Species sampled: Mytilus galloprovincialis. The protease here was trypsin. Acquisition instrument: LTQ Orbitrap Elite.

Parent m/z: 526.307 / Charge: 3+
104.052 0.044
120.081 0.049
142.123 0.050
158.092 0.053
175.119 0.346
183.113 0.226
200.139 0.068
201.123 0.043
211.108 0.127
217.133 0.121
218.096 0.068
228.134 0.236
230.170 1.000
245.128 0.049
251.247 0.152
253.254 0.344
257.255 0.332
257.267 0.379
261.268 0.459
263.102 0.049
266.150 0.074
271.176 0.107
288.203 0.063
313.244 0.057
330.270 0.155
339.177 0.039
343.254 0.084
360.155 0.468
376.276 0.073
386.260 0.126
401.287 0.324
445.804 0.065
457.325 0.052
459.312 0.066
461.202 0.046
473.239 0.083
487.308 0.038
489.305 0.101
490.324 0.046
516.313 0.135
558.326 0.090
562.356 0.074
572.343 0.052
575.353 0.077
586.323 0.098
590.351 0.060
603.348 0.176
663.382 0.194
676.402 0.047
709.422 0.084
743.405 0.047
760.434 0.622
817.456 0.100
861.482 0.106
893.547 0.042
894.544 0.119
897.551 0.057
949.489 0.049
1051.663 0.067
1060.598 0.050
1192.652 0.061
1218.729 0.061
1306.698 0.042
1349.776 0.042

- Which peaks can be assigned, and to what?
  y1 +R (175.119) | y2 +L (288.203) | y3 +I (401.287) | y4 +D (516.313) | y5 +F (663.382) | y6 +P (760.434) | y7 +T (861.482) | y8 +K[TMT6plex] (1218.729) | y9 +M (1349.776) | b2 +LN (228.134) | y1-NH3 (158.092) | y2-NH3 (271.176) | y6-NH3 (743.405) | b2-NH3 (211.108) | a2 (200.139) | int PFD (360.155) | int TPFD (461.202) | int PFDI (473.239) | int MK[TMT6plex]T-H2O (572.343) | int PFDIL (586.323) | int MK[TMT6plex]T (590.351) | int NMK[TMT6plex] (603.348) | imm M (104.052) | imm F (120.081) | intact tag (230.170)

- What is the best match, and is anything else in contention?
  {"LNMK[TMT6plex]TPFDILR": 0.99}

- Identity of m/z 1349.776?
  m/z 1349.776: y9, the last 9 residues (MKTPFDILR), charge 1+.

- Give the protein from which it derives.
  Vitellinogen open beta-sheet domain-containing protein (MGAL_10B011716, A0A8B6HL13), residues 1859 to 1869.

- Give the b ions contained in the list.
  b2.